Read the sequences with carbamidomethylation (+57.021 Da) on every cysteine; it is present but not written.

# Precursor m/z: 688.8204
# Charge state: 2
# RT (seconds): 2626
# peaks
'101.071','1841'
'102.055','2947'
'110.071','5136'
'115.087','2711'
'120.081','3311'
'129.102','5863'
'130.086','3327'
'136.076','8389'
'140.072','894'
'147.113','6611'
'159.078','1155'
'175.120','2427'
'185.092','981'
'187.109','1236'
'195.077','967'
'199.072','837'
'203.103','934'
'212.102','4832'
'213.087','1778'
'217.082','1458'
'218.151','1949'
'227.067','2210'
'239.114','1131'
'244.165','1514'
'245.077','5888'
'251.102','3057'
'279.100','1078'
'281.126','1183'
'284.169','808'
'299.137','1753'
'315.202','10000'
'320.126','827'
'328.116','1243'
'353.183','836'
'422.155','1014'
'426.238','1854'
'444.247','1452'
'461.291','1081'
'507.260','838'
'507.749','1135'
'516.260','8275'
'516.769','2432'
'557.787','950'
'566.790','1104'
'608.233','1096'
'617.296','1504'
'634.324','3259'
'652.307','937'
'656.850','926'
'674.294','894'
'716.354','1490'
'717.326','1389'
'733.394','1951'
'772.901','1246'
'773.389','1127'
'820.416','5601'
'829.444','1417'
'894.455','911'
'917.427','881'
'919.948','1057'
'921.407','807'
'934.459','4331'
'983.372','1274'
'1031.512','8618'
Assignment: EDTPNSVW[Trp->Kynurenin]EPAK, 90%
Mods: oxidation to kynurenine on W8
Molecular formula: C59H89N15O23
Calculated monoisotopic mass: 1375.6256 Da
Error: +0.5 ppm
Bonds covered: 10 of 11
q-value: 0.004
Source protein: Complement C1s subcomponent (C1S, P09871)
Protein positions: 297-308
Species: Homo sapiens
Observed mass: 1375.626 Da
Stretches of unproven order: E1-D2
Identified fragments:
147.113 → y1
218.151 → y2
315.202 → y3
444.247 → y4
634.324 → y5
733.394 → y6
820.416 → y7
934.459 → y8
1031.512 → y9
516.260 → y9++
566.790 → y10++
245.077 → b2
129.102 → y1-H2O
130.086 → y1-NH3
426.238 → y4-H2O
617.296 → y5-NH3
716.354 → y6-NH3
917.427 → y8-NH3
507.260 → y9-H2O++
507.749 → y9-NH3++
557.787 → y10-H2O++
227.067 → b2-H2O
328.116 → b3-H2O
102.055 → a1
217.082 → a2
187.109 → int SV
212.102 → int PN
281.126 → int PNS-H2O
299.137 → int PNS
320.126 → int W[Trp->Kynurenin]E

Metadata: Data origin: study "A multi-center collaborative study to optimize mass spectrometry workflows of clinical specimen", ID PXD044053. The origin of the sample is Homo sapiens. Protease for the digest: trypsin. Which fragmentation method? HCD.